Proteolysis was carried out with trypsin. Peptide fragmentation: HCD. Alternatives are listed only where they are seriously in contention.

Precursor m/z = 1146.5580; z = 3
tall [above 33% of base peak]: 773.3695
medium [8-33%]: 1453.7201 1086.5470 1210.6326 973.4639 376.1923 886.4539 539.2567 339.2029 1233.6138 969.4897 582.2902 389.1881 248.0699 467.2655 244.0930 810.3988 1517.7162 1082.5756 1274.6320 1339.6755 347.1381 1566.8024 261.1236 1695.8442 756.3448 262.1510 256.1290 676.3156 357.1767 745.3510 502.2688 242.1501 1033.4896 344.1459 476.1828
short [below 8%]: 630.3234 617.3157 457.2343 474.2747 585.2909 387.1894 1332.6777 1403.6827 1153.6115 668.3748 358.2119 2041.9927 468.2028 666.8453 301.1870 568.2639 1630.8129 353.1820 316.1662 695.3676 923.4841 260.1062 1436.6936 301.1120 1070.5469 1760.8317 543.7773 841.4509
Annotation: 242.1501 -> QL internal; 244.0930 -> QD internal; 248.0699 -> SC[Carbamidomethyl] internal; 260.1062 -> C[Carbamidomethyl]V internal; 261.1236 -> b2; 262.1510 -> y2; 301.1120 -> NEG internal; 339.2029 -> PQL internal; 344.1459 -> DLD internal; 347.1381 -> VSC[Carbamidomethyl] internal; 357.1767 -> LQD internal; 376.1923 -> y3; 387.1894 -> y6^2; 389.1881 -> GALM[Oxidation] internal; 474.2747 -> a4; 476.1828 -> SC[Carbamidomethyl]VE internal; 502.2688 -> b4; 539.2567 -> y4; 582.2902 -> PQLQD internal; 630.3234 -> b5; 676.3156 -> y5; 695.3676 -> PQLQDL internal; 745.3510 -> b6; 756.3448 -> y6-NH3; 773.3695 -> y6; 886.4539 -> y7; 969.4897 -> y8-CH4SO; 973.4639 -> b8; 1033.4896 -> y8; 1082.5756 -> y9-CH4SO; 1086.5470 -> b9; 1153.6115 -> y10-CH4SO; 1210.6326 -> y11-CH4SO; 1233.6138 -> b10; 1274.6320 -> y11; 1332.6777 -> b11; 1339.6755 -> y12-CH4SO; 1403.6827 -> y12; 1453.7201 -> y13-CH4SO; 1517.7162 -> y13; 1566.8024 -> y14-CH4SO; 1630.8129 -> y14; 1695.8442 -> y15-CH4SO
Suggested sequence: YPQLQDLDLFVSC[Carbamidomethyl]VEINEGALM[Oxidation]LPHYNSR (probable, 95%)
Share of listed intensity explained: 81%
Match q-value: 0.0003
Observed mass: 3436.652 Da